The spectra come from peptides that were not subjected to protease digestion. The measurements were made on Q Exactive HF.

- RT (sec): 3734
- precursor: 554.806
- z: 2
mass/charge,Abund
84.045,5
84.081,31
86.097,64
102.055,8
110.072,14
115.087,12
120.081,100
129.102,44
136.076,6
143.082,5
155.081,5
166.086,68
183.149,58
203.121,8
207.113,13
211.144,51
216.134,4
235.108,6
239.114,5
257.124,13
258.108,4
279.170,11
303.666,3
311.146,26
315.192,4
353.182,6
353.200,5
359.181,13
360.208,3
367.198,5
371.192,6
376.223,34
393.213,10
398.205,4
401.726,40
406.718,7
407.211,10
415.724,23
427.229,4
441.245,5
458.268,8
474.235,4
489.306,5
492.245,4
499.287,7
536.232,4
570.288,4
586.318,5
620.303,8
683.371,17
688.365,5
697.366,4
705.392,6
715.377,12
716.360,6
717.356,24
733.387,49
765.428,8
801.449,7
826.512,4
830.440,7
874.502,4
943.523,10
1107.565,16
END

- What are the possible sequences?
  FSKEQLPIF
Match confidence: 99%
Alternatives: n/a

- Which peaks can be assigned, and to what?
  y1 (166.086); y2 (279.170); y3 (376.223); y4 (489.306); y7 (874.502); b2 (235.108); b4 (492.245); b5 (620.303); b6 (733.387); b6(2+) (367.198); b7 (830.440); b7(2+) (415.724); b8 (943.523); b4-H2O (474.235); b6-H2O (715.377); b6-NH3 (716.360); b7-H2O(2+) (406.718); b7-NH3(2+) (407.211); a2 (207.113); a6 (705.392); internal-LP-CO (183.149); internal-LP (211.144); internal-SK (216.134); internal-EQ (258.108); internal-EQL-H2O (353.182); internal-EQL (371.192); internal-KEQL (499.287); imm. E-H2O (84.045); imm. K-NH3 (84.081); imm. L/I (86.097); imm. E (102.055); imm. F (120.081)

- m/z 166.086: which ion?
  The annotation at m/z 166.086 is y1, which stands for the last residue (F), charge 1+.

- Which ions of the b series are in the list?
  b2, b4, b5, b6, b7 and b8.